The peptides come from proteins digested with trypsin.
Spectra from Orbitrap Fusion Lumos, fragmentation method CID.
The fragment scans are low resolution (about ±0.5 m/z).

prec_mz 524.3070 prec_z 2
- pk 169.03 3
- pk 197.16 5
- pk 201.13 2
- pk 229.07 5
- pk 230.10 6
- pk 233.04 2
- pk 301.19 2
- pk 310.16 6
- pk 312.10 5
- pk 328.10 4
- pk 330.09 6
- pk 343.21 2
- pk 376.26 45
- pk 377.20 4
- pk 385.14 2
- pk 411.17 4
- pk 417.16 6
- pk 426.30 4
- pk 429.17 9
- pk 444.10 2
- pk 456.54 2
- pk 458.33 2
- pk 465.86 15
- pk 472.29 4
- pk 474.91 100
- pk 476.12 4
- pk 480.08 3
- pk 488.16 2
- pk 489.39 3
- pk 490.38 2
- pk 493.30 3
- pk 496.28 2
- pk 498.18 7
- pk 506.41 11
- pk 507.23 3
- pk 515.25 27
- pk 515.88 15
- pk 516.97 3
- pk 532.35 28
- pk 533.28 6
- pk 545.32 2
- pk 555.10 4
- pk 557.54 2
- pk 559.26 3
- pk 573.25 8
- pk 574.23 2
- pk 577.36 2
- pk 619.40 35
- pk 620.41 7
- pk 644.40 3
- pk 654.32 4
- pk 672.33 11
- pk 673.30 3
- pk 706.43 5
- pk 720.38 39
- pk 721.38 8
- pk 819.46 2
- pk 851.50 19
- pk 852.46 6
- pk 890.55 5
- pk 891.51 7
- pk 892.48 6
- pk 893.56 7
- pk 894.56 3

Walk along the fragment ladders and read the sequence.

From precursor m/z 524.3070 and charge 2+, the neutral mass comes to 1046.599 Da.

y ions: C-terminus first, starting mass water plus a proton (19.018):
y1 376.26: +357.24 = K(+229.16)
y(n) 532.35: +156.09 = a gap (could be R, or G + V, in either order)
y(n) 619.40: +87.05 = S
y(n) 720.38: +100.98 = T
y(n) 851.50: +131.12 = M
Step from the final y ion to the whole peptide (MH+): 196.11 = a gap (could be P + V, in either order)

Starting from a proton (1.007), the b series reads from the N-terminus:
b2 197.16: +196.15 = a gap (could be P + V, in either order)
b3 328.10: +130.94 = M
b4 429.17: +101.07 = T
b6 573.25: +144.08 = a gap (could be G + S, in either order)
b7 672.33: +99.08 = V
Between the last b ion and the whole peptide (MH+ - H2O): 357.27 = K(+229.16)

Given the precursor mass, the b ion at 573.25 and the y ion at 532.35 break bonds that are 56.99 apart: G

Result: (196.15 Da)MTSGVK(+229.16), incomplete where a mass is shown.

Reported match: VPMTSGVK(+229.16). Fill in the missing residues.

VP accounts for the 196.15 gap (calc. 196.121).
Whole peptide: calculated 1046.600 Da, measured 1046.599.

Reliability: almost certain
Labelled peaks:
y7++ 474.91
y1 376.26
y5 720.38
y4 619.40
y3 532.35
prec-H2O++ 515.25
y6 851.50
y7-H2O++ 465.86
b7 672.33
b4 429.17
b6 573.25
y5 13C 721.38
y4 13C 620.41
b5-H2O 498.18
y6 13C 852.46
y3 13C 533.28
b2 197.16
y1 13C 377.20
b3 328.10
b7-H2O 654.32
b4-H2O 411.17
a2 169.03
b7 13C 673.30
y2-NH3 458.33
b6 13C 574.23